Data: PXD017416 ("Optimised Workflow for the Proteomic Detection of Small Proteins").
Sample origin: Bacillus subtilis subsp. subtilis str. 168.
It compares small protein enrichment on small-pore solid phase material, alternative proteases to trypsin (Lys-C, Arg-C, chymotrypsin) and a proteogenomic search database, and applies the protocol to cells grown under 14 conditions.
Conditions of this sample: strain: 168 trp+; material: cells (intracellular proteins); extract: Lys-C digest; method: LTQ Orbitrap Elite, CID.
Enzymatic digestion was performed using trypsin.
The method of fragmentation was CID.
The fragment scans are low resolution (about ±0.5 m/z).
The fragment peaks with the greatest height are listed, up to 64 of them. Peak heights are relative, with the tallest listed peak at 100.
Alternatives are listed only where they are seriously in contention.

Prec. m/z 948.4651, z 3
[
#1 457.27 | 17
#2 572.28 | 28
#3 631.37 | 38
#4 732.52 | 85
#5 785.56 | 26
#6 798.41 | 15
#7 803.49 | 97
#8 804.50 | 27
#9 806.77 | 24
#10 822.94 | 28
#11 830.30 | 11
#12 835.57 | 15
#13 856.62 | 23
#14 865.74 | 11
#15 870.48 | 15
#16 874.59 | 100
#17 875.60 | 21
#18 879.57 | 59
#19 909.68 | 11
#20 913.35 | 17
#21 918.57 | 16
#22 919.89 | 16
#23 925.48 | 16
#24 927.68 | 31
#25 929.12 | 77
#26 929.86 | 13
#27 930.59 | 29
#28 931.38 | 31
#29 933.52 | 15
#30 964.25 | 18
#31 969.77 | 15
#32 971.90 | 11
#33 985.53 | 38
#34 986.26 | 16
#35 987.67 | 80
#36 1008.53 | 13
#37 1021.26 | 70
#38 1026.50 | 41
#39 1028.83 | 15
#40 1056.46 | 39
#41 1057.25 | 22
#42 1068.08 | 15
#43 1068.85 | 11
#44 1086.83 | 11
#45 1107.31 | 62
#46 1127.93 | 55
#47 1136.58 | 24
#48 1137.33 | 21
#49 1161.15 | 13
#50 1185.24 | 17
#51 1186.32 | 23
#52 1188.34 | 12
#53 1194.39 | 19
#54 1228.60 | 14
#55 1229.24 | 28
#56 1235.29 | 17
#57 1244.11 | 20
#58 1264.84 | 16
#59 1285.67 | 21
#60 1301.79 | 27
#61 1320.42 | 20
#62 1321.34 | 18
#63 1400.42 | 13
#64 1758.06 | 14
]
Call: EEVVDPEDIDM[Oxidation]LQDLVLAATNE[Carbamidomethyl]ALK (prob. 0.55) or EEVVDPEDIDM[Oxidation]LQDLVLAATNEALK[Carbamidomethyl] (prob. 0.10)
Localization is not certain.
Observed mass: 2842.373 Da
Interpreted peaks for the leading candidate:
b4	457.27
b5	572.28
y5	631.37
y6	732.52
y7-H2O	785.56
b7	798.41
y7	803.49
y7 isotope	804.50
b14++	822.94
b15-H2O++	870.48
y8	874.59
y8 isotope	875.60
b15++	879.57
y16++	909.68
b8	913.35
b16++	929.12
b17++	985.53
y9	987.67
b9-H2O	1008.53
b18++	1021.26
b9	1026.50
b19++	1056.46
b20++	1107.31
y20++	1136.58
y21-H2O++	1185.24
y21++	1194.39
y22++	1244.11